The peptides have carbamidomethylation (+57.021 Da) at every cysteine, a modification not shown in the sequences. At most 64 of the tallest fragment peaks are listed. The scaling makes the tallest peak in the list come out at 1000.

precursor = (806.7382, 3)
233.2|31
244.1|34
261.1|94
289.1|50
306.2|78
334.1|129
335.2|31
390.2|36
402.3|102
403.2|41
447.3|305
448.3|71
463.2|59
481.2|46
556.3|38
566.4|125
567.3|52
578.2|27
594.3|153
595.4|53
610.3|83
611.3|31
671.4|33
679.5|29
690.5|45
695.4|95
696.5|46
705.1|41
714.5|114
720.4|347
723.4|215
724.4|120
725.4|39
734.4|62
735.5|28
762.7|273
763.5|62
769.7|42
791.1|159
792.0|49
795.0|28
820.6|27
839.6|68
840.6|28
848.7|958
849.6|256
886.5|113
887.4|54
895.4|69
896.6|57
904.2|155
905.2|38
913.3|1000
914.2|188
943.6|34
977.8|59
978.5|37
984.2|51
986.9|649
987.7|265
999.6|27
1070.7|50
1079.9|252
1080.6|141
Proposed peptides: {"IFWFEN[Deamidated]GGSPIVAIGSADLMHR": "90%"}
Molecular formula: C111H164N28O31S | Explained intensity: 66% | Bonds covered: 11 of 21 | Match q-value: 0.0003 | Organism: Cutibacterium granulosum | Order taken from the database: I1-F2, G8-S9, P10-A13, G15-A17, L19-R22
Peak labels: 913.3 (y18(2+)), 848.7 (y17(2+)), 986.9 (y19(2+)), 720.4 (y20(3+)), 447.3 (b3), 762.7 (y15(2+)), 1079.9 (y20(2+)), 723.4 (b5), 791.1 (y16(2+)), 904.2 (y18-H2O(2+)), 594.3 (b4), 566.4 (a4 or y17(3+)), 886.5 (y8), 695.4 (a5), 261.1 (b2), 448.3 (b3 M+1), 895.4 (b7), 887.4 (y8 M+1), 595.4 (b4 M+1), 690.5 (y13(2+)), 556.3 (y4), 671.4 (y5), 233.2 (a2), 999.6 (y9)

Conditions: Sample organism: Cutibacterium granulosum DSM 20700. Proteolysis: trypsin. Instrument: Orbitrap Fusion Lumos (fragmentation by CID). Fragment masses are of low resolution, good to about 0.5 m/z.